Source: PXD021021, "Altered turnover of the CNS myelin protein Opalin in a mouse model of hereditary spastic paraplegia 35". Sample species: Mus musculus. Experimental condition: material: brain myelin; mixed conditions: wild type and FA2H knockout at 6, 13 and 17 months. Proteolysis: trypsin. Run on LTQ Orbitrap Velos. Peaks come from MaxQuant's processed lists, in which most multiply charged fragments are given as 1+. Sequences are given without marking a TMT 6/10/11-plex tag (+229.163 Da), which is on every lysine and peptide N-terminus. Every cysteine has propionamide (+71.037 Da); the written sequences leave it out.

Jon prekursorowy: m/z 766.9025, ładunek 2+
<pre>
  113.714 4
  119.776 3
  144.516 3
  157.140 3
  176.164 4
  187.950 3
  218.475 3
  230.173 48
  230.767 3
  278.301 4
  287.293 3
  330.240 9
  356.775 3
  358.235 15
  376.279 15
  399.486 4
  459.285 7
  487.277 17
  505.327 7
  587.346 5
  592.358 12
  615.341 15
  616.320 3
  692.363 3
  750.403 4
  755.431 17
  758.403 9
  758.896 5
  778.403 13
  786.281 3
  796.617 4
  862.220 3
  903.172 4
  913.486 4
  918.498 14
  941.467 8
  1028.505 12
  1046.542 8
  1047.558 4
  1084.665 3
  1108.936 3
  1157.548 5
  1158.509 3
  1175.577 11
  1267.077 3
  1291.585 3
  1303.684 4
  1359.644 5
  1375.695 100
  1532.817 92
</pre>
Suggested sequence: QEQYYSEK (prob. 0.99)
Modifications: only the fixed ones | Calculated mass: 1531.7924 Da | Precursor error: -1.3 ppm | Explained intensity: 63% | Bonds covered: 7 of 7 | Residues whose order the peaks leave open: none
Annotated peaks: {"230.17": "intact tag", "330.24": "a1", "358.24": "b1", "376.28": "y1", "459.29": "a2", "487.28": "b2", "505.33": "y2", "587.35": "a3", "592.36": "y3", "615.34": "b3", "750.40": "a4", "755.43": "y4", "758.40": "precursor-NH3^2", "778.40": "b4", "918.50": "y5", "941.47": "b5", "1028.51": "b6", "1046.54": "y6", "1157.55": "b7", "1175.58": "y7", "1532.82": "precursor"}